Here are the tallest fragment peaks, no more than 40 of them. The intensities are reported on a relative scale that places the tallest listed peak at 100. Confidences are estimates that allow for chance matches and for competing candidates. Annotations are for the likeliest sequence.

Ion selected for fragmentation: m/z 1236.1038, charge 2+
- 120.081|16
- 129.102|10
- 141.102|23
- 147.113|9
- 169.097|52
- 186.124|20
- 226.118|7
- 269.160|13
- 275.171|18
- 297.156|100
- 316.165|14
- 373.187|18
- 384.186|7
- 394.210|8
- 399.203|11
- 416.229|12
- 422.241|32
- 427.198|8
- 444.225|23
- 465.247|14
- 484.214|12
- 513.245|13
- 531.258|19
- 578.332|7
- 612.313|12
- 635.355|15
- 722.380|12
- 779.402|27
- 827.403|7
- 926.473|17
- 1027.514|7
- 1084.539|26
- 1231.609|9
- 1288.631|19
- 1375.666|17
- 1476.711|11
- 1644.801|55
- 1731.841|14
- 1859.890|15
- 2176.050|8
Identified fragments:
297.156	b3
1644.801	y18
169.097	b2
422.241	y4
779.402	y9
1084.539	y12
141.102	a2
444.225	int. QPAF
1288.631	y14
531.258	int. PAFGAS
275.171	y3
373.187	int. PAFG
926.473	y10
1375.666	y15
120.081	imm F
1859.890	y21
635.355	y7
316.165	int. PAF
465.247	b5
1731.841	y19
269.160	a3
722.380	y8
612.313	b6
1476.711	y16
129.102	y1-H2O
147.113	y1
1231.609	y13
394.210	b4
827.403	b9
226.118	int. QP
1027.514	y11
578.332	y6
Putative peptide: PAQPAFGASPATSGFGTFGSGGVFGAK (highly likely)
Modified residues: none | Formula: C113H163N29O34 | Error: +0.5 ppm | Share of listed intensity explained: 88% | Bond coverage: 21 of 26 | Residues whose order the peaks leave open: P1-A2, G7-A8, P10-A11, G22-V23, G25-A26

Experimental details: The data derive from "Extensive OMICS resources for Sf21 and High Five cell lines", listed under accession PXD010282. The study covers Spodoptera frugiperda and Trichoplusia ni. Conditions of this sample: strain: Sf21; material: cells; extract: tryptic peptides, high pH reversed-phase prefractionated; method: MaxQuant Andromeda peak list, HCD FTMS. Enzymatic digestion was performed using trypsin. Peaks come from MaxQuant's processed lists, in which most multiply charged fragments are given as 1+.